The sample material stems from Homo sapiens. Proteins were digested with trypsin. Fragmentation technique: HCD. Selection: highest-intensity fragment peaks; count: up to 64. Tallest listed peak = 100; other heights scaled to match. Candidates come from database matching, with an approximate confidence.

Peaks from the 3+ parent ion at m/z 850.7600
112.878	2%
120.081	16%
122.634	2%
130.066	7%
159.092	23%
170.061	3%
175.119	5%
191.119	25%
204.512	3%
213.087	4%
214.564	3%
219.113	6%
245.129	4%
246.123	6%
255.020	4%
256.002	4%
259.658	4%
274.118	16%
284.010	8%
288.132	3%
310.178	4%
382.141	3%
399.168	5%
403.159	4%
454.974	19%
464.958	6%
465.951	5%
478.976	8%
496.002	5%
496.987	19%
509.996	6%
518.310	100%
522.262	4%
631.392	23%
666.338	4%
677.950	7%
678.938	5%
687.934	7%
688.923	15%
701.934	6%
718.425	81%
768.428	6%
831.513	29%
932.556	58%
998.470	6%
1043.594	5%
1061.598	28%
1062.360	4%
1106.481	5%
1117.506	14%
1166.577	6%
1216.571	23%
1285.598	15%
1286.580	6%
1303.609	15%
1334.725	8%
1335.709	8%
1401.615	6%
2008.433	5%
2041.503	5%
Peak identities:
175.119: y1
518.310: y4
259.658: y4 2+
631.392: y5
718.425: y6
831.513: y7
932.556: y8
1061.598: y9
1334.725: y11
1166.577: y20 2+
219.113: b2
1117.506: b10
1216.571: b11
1303.609: b12
1043.594: y9-H2O
288.132: b3-H2O
1285.598: b12-H2O
191.119: a2
245.129: int PF
246.123: int SW-CO
274.118: int SW
403.159: int SWE
120.081: immonium F
159.092: immonium W
Best match: AFSELM[Oxidation]EHGVVSWETLSIPFVR
Assignment confidence: very strong
Chemical formula: C117H176N28O34S; Precursor error: -1.7 ppm; Source protein: Engulfment and cell motility protein 3 (ELMO3, Q96BJ8); Taxon: Homo sapiens; Neutral mass: 2549.258 Da